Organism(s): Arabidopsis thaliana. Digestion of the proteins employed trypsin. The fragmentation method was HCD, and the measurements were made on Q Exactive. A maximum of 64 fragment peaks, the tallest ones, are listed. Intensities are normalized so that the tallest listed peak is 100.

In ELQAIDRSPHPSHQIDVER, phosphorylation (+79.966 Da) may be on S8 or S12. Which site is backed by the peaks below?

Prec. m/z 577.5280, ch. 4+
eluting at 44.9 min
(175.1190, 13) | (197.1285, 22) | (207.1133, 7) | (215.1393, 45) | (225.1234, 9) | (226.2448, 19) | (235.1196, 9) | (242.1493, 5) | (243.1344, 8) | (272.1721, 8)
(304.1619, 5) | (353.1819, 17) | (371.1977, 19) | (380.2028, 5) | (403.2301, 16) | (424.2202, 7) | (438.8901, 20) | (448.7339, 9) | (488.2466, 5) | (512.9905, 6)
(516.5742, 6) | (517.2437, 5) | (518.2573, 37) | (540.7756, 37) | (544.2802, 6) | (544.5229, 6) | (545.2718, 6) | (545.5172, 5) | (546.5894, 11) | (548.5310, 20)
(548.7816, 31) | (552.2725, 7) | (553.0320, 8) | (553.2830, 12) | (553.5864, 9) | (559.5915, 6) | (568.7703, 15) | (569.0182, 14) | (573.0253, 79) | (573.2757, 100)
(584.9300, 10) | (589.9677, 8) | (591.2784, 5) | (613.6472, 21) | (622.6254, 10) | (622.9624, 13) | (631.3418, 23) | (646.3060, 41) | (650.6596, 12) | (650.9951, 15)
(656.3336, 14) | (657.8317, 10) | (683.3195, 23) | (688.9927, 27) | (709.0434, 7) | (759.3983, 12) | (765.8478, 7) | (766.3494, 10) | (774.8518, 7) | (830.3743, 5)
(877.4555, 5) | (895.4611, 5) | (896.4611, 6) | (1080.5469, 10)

ELQAIDRS(ph)PHPSHQIDVER, modified at S8. Take y11(3+) at 438.8901, y9(2+) at 540.7756 and y9 at 1080.5469: this evidence fits S8 and not S12.

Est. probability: 99%
Ion assignments:
m/z 175.1190: y1
m/z 304.1619: y2
m/z 403.2301: y3
m/z 518.2573: y4
m/z 631.3418: y5
m/z 759.3983: y6
m/z 380.2028: y6(2+)
m/z 896.4611: y7
m/z 448.7339: y7(2+)
m/z 1080.5469: y9
m/z 540.7756: y9(2+)
m/z 657.8317: y11(2+)
m/z 438.8901: y11(3+)
m/z 546.5894: y13(3+)
m/z 584.9300: y14(3+)
m/z 622.6254: y15(3+)
m/z 646.3060: y16(3+)
m/z 688.9927: y17(3+)
m/z 243.1344: b2
m/z 774.8518: b13(2+)
m/z 559.5915: b14(3+)
m/z 225.1234: b2-H2O
m/z 353.1819: b3-H2O
m/z 424.2202: b4-H2O
m/z 895.4611: b8-H3PO4
m/z 765.8478: b13-H2O(2+)
m/z 830.3743: b14-NH3(2+)
m/z 215.1393: a2
m/z 553.0320: precursor-H3PO4(4+)
m/z 573.0253: precursor-H2O(4+)
m/z 573.2757: precursor-NH3(4+)
m/z 235.1196: internal PH
m/z 242.1493: internal LQ
m/z 553.2830: precursor-H3PO4(4+)+i
m/z 622.9624: y15(3+)+i
m/z 766.3494: b13-H2O(2+)+i